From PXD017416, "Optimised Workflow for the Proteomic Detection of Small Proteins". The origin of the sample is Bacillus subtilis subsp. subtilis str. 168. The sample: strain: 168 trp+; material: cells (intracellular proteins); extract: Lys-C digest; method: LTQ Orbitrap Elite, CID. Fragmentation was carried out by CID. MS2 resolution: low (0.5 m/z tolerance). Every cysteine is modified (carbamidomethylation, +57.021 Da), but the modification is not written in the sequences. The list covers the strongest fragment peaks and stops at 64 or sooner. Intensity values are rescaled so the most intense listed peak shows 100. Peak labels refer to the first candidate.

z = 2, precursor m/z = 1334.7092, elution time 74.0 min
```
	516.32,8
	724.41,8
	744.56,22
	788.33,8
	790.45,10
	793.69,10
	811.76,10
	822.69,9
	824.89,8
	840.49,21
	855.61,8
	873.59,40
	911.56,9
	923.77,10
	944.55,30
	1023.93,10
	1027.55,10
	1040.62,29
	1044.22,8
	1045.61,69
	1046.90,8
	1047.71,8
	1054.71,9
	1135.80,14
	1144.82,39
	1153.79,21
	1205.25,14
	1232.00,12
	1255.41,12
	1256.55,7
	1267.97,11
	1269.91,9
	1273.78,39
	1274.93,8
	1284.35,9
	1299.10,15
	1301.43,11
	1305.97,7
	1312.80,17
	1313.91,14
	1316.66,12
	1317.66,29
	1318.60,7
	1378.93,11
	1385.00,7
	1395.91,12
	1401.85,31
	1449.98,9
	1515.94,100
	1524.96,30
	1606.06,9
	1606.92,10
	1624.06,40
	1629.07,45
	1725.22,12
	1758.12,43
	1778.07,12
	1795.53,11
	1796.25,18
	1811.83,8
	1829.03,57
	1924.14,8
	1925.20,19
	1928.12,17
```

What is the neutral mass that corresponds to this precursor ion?
Take the m/z, subtract 1.00728, multiply what remains by 2, and you get 2667.404 Da.

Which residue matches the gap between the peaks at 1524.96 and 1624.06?
The gap is 99.10, which matches valine (V), residue mass 99.07.

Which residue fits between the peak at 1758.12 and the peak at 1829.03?
Subtraction gives 70.91, which matches the residue mass of alanine (A) (71.04).

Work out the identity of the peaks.
ion	m/z
y5	516.32
y7 +EV	744.56
y8 +E	873.59
y9 +A	944.55
y10 +T	1045.61
y11 +V	1144.82
y12 +E	1273.78
y13 +Q	1401.85
y14 +N	1515.94
y15 +L	1629.07
y16 +E	1758.12
y17 +A	1829.03
y18 +V	1928.12
b8	840.49
b9 +A	911.56
b10 +E	1040.62
b11 +L	1153.79
b12 +N	1267.97
b13 +Q	1395.91
b14 +E	1524.96
b15 +V	1624.06
b16 +T	1725.22
b17 +A	1796.25
b18 +E	1925.20
y8-H2O	855.61
y13-NH3	1385.00
y17-NH3	1811.83
b7-NH3	724.41
b8-H2O	822.69
b11-H2O	1135.80
b13-NH3	1378.93
b15-H2O	1606.06
b15-NH3	1606.92
b17-H2O	1778.07
y12 M+1	1274.93

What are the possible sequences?
NVSLVDLVAELNQEVTAEEVNAALK, very strong